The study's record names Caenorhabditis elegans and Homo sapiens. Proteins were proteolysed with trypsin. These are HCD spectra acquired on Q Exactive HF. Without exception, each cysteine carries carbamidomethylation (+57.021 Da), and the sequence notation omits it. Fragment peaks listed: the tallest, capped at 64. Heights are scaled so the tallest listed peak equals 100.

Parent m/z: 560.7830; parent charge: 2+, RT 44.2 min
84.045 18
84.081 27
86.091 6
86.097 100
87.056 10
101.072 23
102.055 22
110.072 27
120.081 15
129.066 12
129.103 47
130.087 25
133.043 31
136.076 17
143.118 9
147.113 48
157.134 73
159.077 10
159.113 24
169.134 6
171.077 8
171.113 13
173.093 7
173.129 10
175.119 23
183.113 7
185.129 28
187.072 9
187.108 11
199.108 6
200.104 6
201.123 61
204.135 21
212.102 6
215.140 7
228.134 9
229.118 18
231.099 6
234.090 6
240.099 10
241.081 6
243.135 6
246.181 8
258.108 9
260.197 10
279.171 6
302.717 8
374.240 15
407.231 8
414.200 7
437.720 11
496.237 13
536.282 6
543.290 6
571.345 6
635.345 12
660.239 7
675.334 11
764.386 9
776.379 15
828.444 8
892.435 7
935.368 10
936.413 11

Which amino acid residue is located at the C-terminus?
Residue: lysine (K).

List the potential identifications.
VEQEVEM[+15.9949]LK (confidence 98%)

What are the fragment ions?
147.113 = y1, 260.197 = y2, 407.231 = y3, 536.282 = y4, 635.345 = y5, 764.386 = y6, 892.435 = y7, 229.118 = b2, 129.103 = y1-H2O, 130.087 = y1-NH3, 571.345 = y5-CH4SO, 828.444 = y7-CH4SO, 437.720 = y7-H2O^2, 201.123 = a2, 84.045 = E-H2O immonium, 84.081 = K-NH3 immonium, 86.097 = L/I immonium, 101.072 = Q immonium, 102.055 = E immonium

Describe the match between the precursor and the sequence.
Error +2.9 ppm vs. calculated m/z 560.7814.

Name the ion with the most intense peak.
m/z 86.097 represents L/I immonium, namely the immonium ion of leucine or isoleucine.

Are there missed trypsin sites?
Zero missed sites.

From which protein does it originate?
Phorbol-ester/DAG-type domain-containing protein (citk-2, Q21025, Caenorhabditis elegans), residues 489 to 497.